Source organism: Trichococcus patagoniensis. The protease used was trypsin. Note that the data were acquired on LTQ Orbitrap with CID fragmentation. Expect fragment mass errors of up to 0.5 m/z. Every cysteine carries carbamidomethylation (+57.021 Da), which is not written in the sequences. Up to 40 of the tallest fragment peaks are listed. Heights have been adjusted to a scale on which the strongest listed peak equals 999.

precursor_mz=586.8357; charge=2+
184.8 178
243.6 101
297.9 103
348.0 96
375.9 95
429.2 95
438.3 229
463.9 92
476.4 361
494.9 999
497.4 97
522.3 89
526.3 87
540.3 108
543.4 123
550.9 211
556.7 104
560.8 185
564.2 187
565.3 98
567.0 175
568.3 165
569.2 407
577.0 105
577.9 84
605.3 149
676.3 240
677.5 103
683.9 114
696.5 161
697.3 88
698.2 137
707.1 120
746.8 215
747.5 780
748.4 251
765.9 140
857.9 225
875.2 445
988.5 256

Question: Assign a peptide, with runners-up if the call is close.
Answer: AIIQAAEKSGGK 99%

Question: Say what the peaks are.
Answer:
y4	348.0
y5	476.4
y6	605.3
y7	676.3
y8	747.5
y9	875.2
y9^2+	438.3
y10	988.5
y10^2+	494.9
b3	297.9
b5	497.4
b6	568.3
y7 isotope	677.5
y8 isotope	748.4